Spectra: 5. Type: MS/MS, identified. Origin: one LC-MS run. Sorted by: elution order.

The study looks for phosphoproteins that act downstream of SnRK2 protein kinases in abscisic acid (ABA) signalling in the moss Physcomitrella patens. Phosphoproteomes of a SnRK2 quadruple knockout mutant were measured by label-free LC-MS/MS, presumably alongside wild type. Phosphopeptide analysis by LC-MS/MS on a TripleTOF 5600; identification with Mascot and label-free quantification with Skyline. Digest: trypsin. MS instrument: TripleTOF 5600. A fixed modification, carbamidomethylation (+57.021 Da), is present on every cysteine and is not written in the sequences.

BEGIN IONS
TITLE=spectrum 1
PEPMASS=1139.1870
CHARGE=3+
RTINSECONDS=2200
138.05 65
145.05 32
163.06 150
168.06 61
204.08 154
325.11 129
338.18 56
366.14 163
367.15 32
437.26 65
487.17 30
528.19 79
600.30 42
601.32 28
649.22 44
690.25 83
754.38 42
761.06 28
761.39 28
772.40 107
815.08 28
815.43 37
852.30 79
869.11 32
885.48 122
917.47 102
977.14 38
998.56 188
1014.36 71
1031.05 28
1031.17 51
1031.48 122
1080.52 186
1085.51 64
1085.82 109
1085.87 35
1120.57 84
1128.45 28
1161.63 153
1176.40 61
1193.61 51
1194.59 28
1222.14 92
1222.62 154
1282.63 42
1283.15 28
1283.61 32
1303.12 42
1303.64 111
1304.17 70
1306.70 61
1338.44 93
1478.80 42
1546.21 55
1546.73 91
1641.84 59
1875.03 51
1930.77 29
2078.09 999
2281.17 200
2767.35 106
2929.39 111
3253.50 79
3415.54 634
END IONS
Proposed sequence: LSHVYTAIIYPN(HexNAc2Hex7)NTLR
ID confidence: 90%
Backbone bonds with an ion: 7 of 15; Neutral mass: 3414.539 Da
Assigned peaks:
- 338.18: b3
- 437.26: b4
- 600.30: b5
- 772.40: b7
- 885.48: b8
- 998.56: b9
- 1161.63: b10
- 754.38: b7-H2O
- 138.05: HexNAc fragment
- 168.06: HexNAc-2H2O
- 204.08: HexNAc
- 366.14: HexHexNAc
- 528.19: Hex2HexNAc
- 761.06: Y2+++
- 815.08: Y3+++
- 869.11: Y4+++
- 1222.14: Y3++
- 1303.12: Y4++
- 1875.03: Y0
- 2078.09: Y1
- 2281.17: Y2
- 2767.35: Y5
- 3415.54: precursor

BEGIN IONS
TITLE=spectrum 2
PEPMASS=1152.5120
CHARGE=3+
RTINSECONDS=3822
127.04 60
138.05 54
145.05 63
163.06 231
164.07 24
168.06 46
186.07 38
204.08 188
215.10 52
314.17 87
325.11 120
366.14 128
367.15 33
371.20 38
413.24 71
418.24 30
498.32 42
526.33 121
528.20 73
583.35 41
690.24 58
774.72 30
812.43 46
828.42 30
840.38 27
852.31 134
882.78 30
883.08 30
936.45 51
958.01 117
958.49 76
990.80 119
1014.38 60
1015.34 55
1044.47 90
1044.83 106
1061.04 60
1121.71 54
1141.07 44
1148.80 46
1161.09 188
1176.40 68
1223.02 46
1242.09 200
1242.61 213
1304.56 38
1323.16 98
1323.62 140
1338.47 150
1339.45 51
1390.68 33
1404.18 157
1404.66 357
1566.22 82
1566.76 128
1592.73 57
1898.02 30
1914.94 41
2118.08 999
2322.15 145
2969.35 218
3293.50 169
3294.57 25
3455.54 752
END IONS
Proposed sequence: DVVVLGASN(HexNAc2Hex7)FTEVVNSHK
ID confidence: 90%
Backbone bonds with an ion: 6 of 17; Neutral mass: 3454.514 Da
Assigned peaks:
- 812.43: y7
- 215.10: b2
- 314.17: b3
- 413.24: b4
- 526.33: b5
- 583.35: b6
- 138.05: HexNAc fragment
- 168.06: HexNAc-2H2O
- 186.07: HexNAc-H2O
- 366.14: HexHexNAc
- 528.20: Hex2HexNAc
- 828.42: Y3+++
- 936.45: Y5+++
- 958.01: Y0++
- 1161.09: Y2++
- 1404.18: Y5++
- 2118.08: Y1
- 3455.54: precursor

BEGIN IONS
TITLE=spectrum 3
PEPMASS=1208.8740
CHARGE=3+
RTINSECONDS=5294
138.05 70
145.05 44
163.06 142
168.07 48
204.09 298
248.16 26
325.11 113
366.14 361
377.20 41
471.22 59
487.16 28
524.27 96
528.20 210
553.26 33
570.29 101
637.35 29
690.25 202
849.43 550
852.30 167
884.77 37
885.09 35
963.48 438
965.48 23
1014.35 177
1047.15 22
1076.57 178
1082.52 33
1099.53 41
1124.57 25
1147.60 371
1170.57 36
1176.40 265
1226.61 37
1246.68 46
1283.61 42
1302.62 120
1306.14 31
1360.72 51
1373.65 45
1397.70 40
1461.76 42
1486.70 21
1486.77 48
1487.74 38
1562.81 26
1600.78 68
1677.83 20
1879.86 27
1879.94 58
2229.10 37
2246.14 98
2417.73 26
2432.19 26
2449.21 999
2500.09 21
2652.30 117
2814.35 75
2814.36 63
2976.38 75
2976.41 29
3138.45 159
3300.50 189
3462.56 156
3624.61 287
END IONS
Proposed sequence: DGANLVN(HexNAc2Hex6)TTNVALNPDLFETK
ID confidence: 90%
Backbone bonds with an ion: 14 of 20; Neutral mass: 3623.600 Da
Assigned peaks:
- 248.16: y2
- 377.20: y3
- 524.27: y4
- 637.35: y5
- 849.43: y7
- 963.48: y8
- 1076.57: y9
- 1147.60: y10
- 1246.68: y11
- 1360.72: y12
- 1461.76: y13
- 1562.81: y14
- 471.22: b5
- 570.29: b6
- 1099.53: b11
- 1170.57: b12
- 1397.70: b14
- 553.26: b6-NH3
- 1082.52: b11-NH3
- 138.05: HexNAc fragment
- 168.07: HexNAc-2H2O
- 204.09: HexNAc
- 366.14: HexHexNAc
- 528.20: Hex2HexNAc
- 884.77: Y2+++
- 2246.14: Y0
- 2449.21: Y1
- 2652.30: Y2
- 2814.35: Y3
- 2976.38: Y4
- 3138.45: Y5
- 3624.61: precursor

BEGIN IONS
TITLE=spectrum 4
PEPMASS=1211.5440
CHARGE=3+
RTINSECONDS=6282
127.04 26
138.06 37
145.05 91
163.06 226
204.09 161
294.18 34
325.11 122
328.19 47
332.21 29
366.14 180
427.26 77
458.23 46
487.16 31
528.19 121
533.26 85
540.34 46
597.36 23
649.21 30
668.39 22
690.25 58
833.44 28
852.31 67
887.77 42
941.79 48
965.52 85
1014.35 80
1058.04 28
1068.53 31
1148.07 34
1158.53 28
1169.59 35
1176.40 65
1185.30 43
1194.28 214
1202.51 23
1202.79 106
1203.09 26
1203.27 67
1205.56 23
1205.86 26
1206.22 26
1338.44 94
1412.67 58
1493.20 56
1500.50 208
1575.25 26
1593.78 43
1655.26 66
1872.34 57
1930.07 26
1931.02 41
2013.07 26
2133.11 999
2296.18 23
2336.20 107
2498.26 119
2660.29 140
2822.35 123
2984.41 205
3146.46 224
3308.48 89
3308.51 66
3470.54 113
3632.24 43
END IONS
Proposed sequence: DVIVLGASN(HexNAc2Hex8)FTELISSHK
ID confidence: 90%
Backbone bonds with an ion: 6 of 17; Neutral mass: 3631.610 Da
Assigned peaks:
- 458.23: y4
- 328.19: b3
- 427.26: b4
- 540.34: b5
- 597.36: b6
- 668.39: b7
- 138.06: HexNAc fragment
- 204.09: HexNAc
- 366.14: HexHexNAc
- 528.19: Hex2HexNAc
- 965.52: Y0++
- 2133.11: Y1
- 2336.20: Y2
- 2498.26: Y3
- 2660.29: Y4
- 2822.35: Y5

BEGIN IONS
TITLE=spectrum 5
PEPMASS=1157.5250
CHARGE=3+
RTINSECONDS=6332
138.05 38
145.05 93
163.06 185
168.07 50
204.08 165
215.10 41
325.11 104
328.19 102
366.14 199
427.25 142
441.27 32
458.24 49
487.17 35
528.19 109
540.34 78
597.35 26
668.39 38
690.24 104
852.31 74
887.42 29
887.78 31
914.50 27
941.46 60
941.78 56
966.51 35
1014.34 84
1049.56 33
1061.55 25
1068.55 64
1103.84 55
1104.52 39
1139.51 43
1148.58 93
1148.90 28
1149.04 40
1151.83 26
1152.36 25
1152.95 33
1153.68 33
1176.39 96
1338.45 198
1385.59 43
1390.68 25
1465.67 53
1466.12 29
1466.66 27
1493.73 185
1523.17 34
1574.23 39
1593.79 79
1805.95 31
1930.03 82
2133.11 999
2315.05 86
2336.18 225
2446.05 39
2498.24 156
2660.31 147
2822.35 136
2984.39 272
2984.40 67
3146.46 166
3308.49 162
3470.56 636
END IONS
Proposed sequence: DVIVLGASN(HexNAc2Hex7)FTELISSHK
ID confidence: 90%
Backbone bonds with an ion: 8 of 17; Neutral mass: 3469.553 Da
Assigned peaks:
- 458.24: y4
- 914.50: y8
- 1061.55: y9
- 1390.68: y13
- 328.19: b3
- 427.25: b4
- 540.34: b5
- 597.35: b6
- 668.39: b7
- 138.05: HexNAc fragment
- 168.07: HexNAc-2H2O
- 204.08: HexNAc
- 366.14: HexHexNAc
- 528.19: Hex2HexNAc
- 887.42: Y4+++
- 941.46: Y5+++
- 1930.03: Y0
- 2133.11: Y1
- 2336.18: Y2
- 2498.24: Y3
- 2660.31: Y4
- 2822.35: Y5
- 3470.56: precursor